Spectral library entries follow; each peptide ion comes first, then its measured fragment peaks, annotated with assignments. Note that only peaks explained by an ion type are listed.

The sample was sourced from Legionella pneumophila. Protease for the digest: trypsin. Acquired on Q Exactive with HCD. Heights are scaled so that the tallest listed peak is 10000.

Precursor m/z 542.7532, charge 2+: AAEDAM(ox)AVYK
102.055 (int. 2549) immonium E
115.087 (int. 10000) a2+
129.102 (int. 1494) y1-H2O+
130.086 (int. 618) y1-NH3+
136.076 (int. 572) immonium Y
143.082 (int. 8648) b2+
147.113 (int. 2446) y1+
272.124 (int. 475) b3+
290.117 (int. 263) AM(ox)A internal
292.165 (int. 243) y2-H2O+
298.103 (int. 173) AED-H2O internal
310.176 (int. 4439) y2+
316.114 (int. 530) AED internal
318.148 (int. 260) M(ox)AV internal
334.107 (int. 177) DAM(ox) internal
387.151 (int. 196) b4+
389.185 (int. 204) AM(ox)AV internal
405.143 (int. 1133) DAM(ox)A internal
409.244 (int. 906) y3+
480.282 (int. 1631) y4+
563.319 (int. 480) y5-CH4SO+
605.224 (int. 139) b6+
627.318 (int. 1418) y5+
634.356 (int. 1105) y6-CH4SO+
698.354 (int. 2141) y6+
749.383 (int. 1891) y7-CH4SO+
813.382 (int. 5112) y7+
878.425 (int. 2330) y8-CH4SO+
924.412 (int. 866) y8-H2O+
942.425 (int. 3489) y8+
949.463 (int. 165) y9-CH4SO+
1013.461 (int. 442) y9+
Estimated probability: 99%

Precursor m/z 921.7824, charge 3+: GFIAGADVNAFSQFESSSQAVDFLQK
101.071 (int. 1815) immonium Q
102.055 (int. 561) immonium E
120.081 (int. 10000) immonium F
129.066 (int. 634) AG internal
129.102 (int. 1127) y1-H2O+
130.086 (int. 1611) y1-NH3+
147.113 (int. 3220) y1+
175.071 (int. 472) SS internal
177.102 (int. 2622) a2+
185.129 (int. 528) IA internal
186.087 (int. 615) NA internal
200.103 (int. 469) QA internal
205.097 (int. 4358) b2+
216.098 (int. 2729) SQ internal
235.108 (int. 541) FS internal
242.150 (int. 1373) LQ internal
244.093 (int. 817) GAD internal
249.123 (int. 688) FE-CO internal
257.161 (int. 1727) y2-H2O+
258.145 (int. 2698) y2-NH3+
263.103 (int. 753) DF internal
275.171 (int. 3433) y2+
276.134 (int. 828) QF internal
277.118 (int. 1929) FE internal
286.140 (int. 467) ADV internal
315.130 (int. 1204) AGAD internal
318.181 (int. 7666) b3+
329.145 (int. 485) DVN internal
333.156 (int. 1555) NAF internal
346.140 (int. 564) FES-H2O internal
361.223 (int. 644) a4+
362.171 (int. 621) VDF internal
363.166 (int. 1013) FSQ internal
364.150 (int. 587) FES internal
376.186 (int. 535) DFL internal
386.203 (int. 500) SQAV internal
388.255 (int. 3152) y3+
389.218 (int. 2686) b4+
400.183 (int. 970) ADVN internal
405.177 (int. 561) QFE internal
414.198 (int. 837) QAVD internal
418.245 (int. 615) a5+
446.240 (int. 739) b5+
465.756 (int. 451) y8-H2O++
489.282 (int. 1394) a6+
492.209 (int. 781) SQFE internal
517.277 (int. 1560) b6+
535.324 (int. 4771) y4+
614.294 (int. 599) b7-H2O+
632.305 (int. 971) b7+
650.351 (int. 7466) y5+
713.366 (int. 545) b8-H2O+
731.373 (int. 1284) b8+
749.420 (int. 5010) y6+
820.457 (int. 6016) y7+
845.416 (int. 493) b9+
899.426 (int. 504) b10-NH3+
916.454 (int. 1680) b10+
931.489 (int. 1225) y8-NH3+
948.515 (int. 1539) y8+
1035.547 (int. 3242) y9+
1063.518 (int. 806) b11+
1122.580 (int. 2323) y10+
1209.612 (int. 4236) y11+
1278.612 (int. 669) b13+
1338.655 (int. 2017) y12+
1485.724 (int. 1209) y13+
1700.813 (int. 603) y15+
Estimated probability: 99%

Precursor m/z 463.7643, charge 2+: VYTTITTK
129.102 (int. 1168) y1-H2O+
130.086 (int. 440) y1-NH3+
136.076 (int. 10000) immonium Y
147.113 (int. 1163) y1+
175.108 (int. 163) TT-CO internal
185.092 (int. 491) TT-H2O internal
187.144 (int. 209) TI-CO internal
197.129 (int. 221) TI-H2O internal
203.103 (int. 480) TT internal
215.139 (int. 410) TI internal
230.150 (int. 178) y2-H2O+
235.144 (int. 8735) a2+
237.124 (int. 203) YT-CO internal
247.108 (int. 168) YT-H2O internal
248.161 (int. 1295) y2+
263.139 (int. 1711) b2+
265.118 (int. 337) YT internal
298.176 (int. 980) TTI-H2O internal
316.187 (int. 271) TTI internal
331.197 (int. 159) y3-H2O+
348.155 (int. 357) YTT-H2O internal
349.208 (int. 2700) y3+
364.187 (int. 164) b3+
366.166 (int. 186) YTT internal
405.224 (int. 364) y7-H2O++
414.229 (int. 117) y7++
417.234 (int. 508) TTIT internal
454.758 (int. 336) precursor-H2O++
545.331 (int. 202) y5-H2O+
563.340 (int. 1561) y5+
646.377 (int. 563) y6-H2O+
664.388 (int. 8379) y6+
809.441 (int. 1754) y7-H2O+
827.451 (int. 2834) y7+
Estimated probability: 98%

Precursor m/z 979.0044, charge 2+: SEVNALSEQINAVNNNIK
129.102 (int. 475) y1-H2O+
130.086 (int. 540) y1-NH3+
147.113 (int. 1444) y1+
158.092 (int. 503) NA-CO internal
186.087 (int. 1516) NA internal
189.087 (int. 1262) a2+
214.119 (int. 1646) VN internal
217.082 (int. 5522) b2+
229.093 (int. 526) NN internal
260.197 (int. 870) y2+
285.156 (int. 3005) VNA internal
298.140 (int. 693) b3-H2O+
299.171 (int. 2397) NAL internal
316.150 (int. 2368) b3+
343.136 (int. 727) NNN internal
345.140 (int. 601) SEQ internal
357.213 (int. 421) y3-NH3+
374.240 (int. 1183) y3+
386.203 (int. 739) NALS internal
398.240 (int. 564) VNAL internal
412.182 (int. 867) b4-H2O+
413.167 (int. 461) b4-NH3+
414.198 (int. 506) EVNA internal
430.193 (int. 1343) b4+
458.225 (int. 608) LSEQ internal
473.235 (int. 906) a5+
483.220 (int. 2788) b5-H2O+
484.204 (int. 2573) b5-NH3+
488.283 (int. 1877) y4+
501.230 (int. 6895) b5+
585.300 (int. 1451) y5-NH3+
586.321 (int. 919) a6+
596.304 (int. 1465) b6-H2O+
597.286 (int. 1144) b6-NH3+
602.326 (int. 8350) y5+
614.315 (int. 2163) b6+
683.337 (int. 376) b7-H2O+
701.351 (int. 431) b7+
701.395 (int. 3672) y6+
772.432 (int. 3503) y7+
812.380 (int. 508) b8-H2O+
830.390 (int. 544) b8+
869.448 (int. 1107) y8-NH3+
886.474 (int. 8623) y8+
940.435 (int. 475) b9-H2O+
941.423 (int. 360) b9-NH3+
958.448 (int. 804) b9+
982.531 (int. 470) y9-NH3+
999.559 (int. 4763) y9+
1071.532 (int. 675) b10+
1110.593 (int. 1448) y10-NH3+
1127.617 (int. 3264) y10+
1256.664 (int. 3142) y11+
1325.681 (int. 560) y12-H2O+
1326.667 (int. 1858) y12-NH3+
1343.692 (int. 10000) y12+
1439.754 (int. 605) y13-NH3+
1456.776 (int. 3604) y13+
1527.812 (int. 1115) y14+
1641.856 (int. 452) y15+
Estimated probability: 99%